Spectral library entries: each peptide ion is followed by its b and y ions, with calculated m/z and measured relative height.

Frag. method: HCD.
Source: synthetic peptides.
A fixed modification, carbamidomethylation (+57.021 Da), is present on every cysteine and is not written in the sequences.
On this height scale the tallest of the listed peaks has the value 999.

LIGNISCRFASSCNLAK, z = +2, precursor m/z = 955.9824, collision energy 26
peak 147.113 485 y1
peak 218.150 626 y2
peak 227.175 268 b2
peak 331.234 265 y3
peak 398.240 261 b4
peak 445.277 167 y4
peak 511.324 166 b5
peak 692.340 177 y6
peak 757.366 169 y13++
peak 779.372 441 y7
peak 790.869 684 b14++
peak 842.898 999 y15++
peak 847.411 855 b15++
peak 882.930 323 b16++
peak 914.488 251 b8
peak 997.477 179 y9
peak 1132.593 294 b10
peak 1219.625 219 b11
peak 1400.641 257 y12
peak 1580.731 358 b14
peak 1684.789 238 y15
peak 1693.815 292 b15
peak 1764.852 344 b16

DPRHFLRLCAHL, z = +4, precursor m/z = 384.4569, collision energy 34
peak 132.102 999 y1
peak 253.627 80 b4++
peak 269.161 368 y2
peak 340.198 86 y3
peak 343.860 63 y8+++
peak 369.188 62 b3
peak 385.211 388 y6++
peak 389.547 155 y9+++
peak 441.580 138 y10+++
peak 441.753 673 y7++
peak 473.931 63 y11+++
peak 500.229 67 y4
peak 506.247 98 b4
peak 515.287 479 y8++
peak 518.296 180 b8++
peak 583.816 63 y9++

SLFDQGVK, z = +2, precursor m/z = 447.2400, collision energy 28
peak 147.113 30 y1
peak 201.123 212 b2
peak 246.181 10 y2
peak 303.203 36 y3
peak 347.182 51 y6++
peak 348.192 5 b3
peak 403.724 25 y7++
peak 431.261 108 y4
peak 463.219 3 b4
peak 546.288 155 y5
peak 648.299 1 b6
peak 693.357 999 y6
peak 806.441 18 y7